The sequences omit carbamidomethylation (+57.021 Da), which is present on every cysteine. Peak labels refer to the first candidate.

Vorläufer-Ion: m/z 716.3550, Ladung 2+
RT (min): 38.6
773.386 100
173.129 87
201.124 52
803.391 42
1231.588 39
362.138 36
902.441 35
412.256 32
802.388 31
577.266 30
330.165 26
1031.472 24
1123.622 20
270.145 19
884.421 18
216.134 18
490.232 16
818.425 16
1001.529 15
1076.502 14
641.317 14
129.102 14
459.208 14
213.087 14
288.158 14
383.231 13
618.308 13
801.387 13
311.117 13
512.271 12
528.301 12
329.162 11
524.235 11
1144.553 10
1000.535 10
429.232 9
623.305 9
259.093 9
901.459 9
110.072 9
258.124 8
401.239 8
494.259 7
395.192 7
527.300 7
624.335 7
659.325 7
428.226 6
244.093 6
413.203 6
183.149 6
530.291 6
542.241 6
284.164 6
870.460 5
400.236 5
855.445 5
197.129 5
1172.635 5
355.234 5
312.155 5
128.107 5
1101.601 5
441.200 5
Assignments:
| m/z | ion |
|---|---|
| 773.386 | y(7) |
| 173.129 | a(2) |
| 201.124 | b(2) |
| 1231.588 | y(11) |
| 362.138 | y(3) |
| 412.256 | int(PVSK) |
| 577.266 | y(5) |
| 330.165 | int(SLE) |
| 1031.472 | y(9) |
| 270.145 | b(3)-H2O |
| 884.421 | y(8)-H2O |
| 216.134 | int(SK) |
| 490.232 | y(4) |
| 641.317 | b(6)-H2O |
| 459.208 | int(SLEE) |
| 213.087 | int(PD) |
| 288.158 | b(3) |
| 383.231 | b(4)-H2O |
| 512.271 | b(5)-H2O |
| 1144.553 | y(10) |
| 429.232 | int(VSLE) |
| 259.093 | int(EE) |
| 401.239 | b(4) |
| 624.335 | int(PVSKPD) |
| 659.325 | b(6) |
| 413.203 | int(EPVS) |
| 855.445 | b(8) |
| 197.129 | int(PV) |
| 312.155 | int(SLE-H2O) |
First choice: TVSLEEPVSKPDM
Probability: 99%
Runners-up: none
PTMs: none; Monoisotopic mass: 1430.6963 Da; Protein match: Disintegrin and metalloproteinase domain-containing protein 33 (ADAM33, Q9BZ11); Protein's organism: Homo sapiens; Measured neutral mass: 1430.695 Da

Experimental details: The sample under study is from Homo sapiens. Fragmentation technique: HCD.